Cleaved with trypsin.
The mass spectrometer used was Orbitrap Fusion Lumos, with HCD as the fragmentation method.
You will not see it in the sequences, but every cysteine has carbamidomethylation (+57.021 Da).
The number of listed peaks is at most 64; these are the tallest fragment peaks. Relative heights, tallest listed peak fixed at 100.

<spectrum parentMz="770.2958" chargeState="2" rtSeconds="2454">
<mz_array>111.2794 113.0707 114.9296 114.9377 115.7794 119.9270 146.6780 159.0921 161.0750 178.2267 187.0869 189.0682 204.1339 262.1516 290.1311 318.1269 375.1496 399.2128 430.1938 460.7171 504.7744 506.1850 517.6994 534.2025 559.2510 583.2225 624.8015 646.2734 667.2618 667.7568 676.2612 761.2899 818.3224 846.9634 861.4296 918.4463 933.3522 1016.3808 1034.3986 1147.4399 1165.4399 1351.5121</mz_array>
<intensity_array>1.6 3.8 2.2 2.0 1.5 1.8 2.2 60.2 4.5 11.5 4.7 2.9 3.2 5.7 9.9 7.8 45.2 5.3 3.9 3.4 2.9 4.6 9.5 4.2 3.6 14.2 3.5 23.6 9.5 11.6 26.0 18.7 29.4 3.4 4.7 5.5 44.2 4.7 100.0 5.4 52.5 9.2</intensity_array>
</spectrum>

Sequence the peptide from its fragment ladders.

Taking the precursor at m/z 770.2958 with its charge of 2+, we get a neutral mass of 1538.577 Da.

We read the y series from the C-terminus, starting from water plus a proton (19.018):
y2 262.1516: +243.1338 = possibly D + K, or R + S (order not shown)
y3 399.2128: +137.0612 = H
y4 559.2510: +160.0382 = C(+57.02)
y5 646.2734: +87.0224 = S
y6 761.2899: +115.0165 = D
y7 818.3224: +57.0325 = G
y8 933.3522: +115.0298 = D
y9 1034.3986: +101.0464 = T
y10 1165.4399: +131.0413 = M
y11 1351.5121: +186.0722 = W
From the last y ion to the whole peptide (MH+): 188.07 = possibly G + M, or S + T (order not shown)

Reading the b ions from the N-terminus, with a proton (1.007) as the start:
b2 189.0682: +188.0609 = possibly G + M, or S + T (order not shown)
b3 375.1496: +186.0814 = W
b4 506.1850: +131.0354 = M

Partial sequence: <188.0609>WMTDGDSCH<243.1338>.

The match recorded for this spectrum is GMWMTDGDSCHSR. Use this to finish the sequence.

188.0609 Da is GM, whose residues add up to 188.062.
243.1338 Da is SR, whose residues add up to 243.133.
The peptide's calculated mass is 1538.570 Da.

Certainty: 99%
Annotation:
* 262.1516 = y2+
* 399.2128 = y3+
* 559.2510 = y4+
* 646.2734 = y5+
* 761.2899 = y6+
* 818.3224 = y7+
* 933.3522 = y8+
* 1034.3986 = y9+
* 517.6994 = y9++
* 1165.4399 = y10+
* 583.2225 = y10++
* 1351.5121 = y11+
* 676.2612 = y11++
* 189.0682 = b2+
* 375.1496 = b3+
* 506.1850 = b4+
* 1016.3808 = y9-H2O+
* 1147.4399 = y10-H2O+
* 667.2618 = y11-H2O++
* 667.7568 = y11-NH3++
* 161.0750 = a2+
* 290.1311 = int. MW-CO
* 318.1269 = int. MW
* 534.2025 = int. WMTD
* 159.0921 = imm. W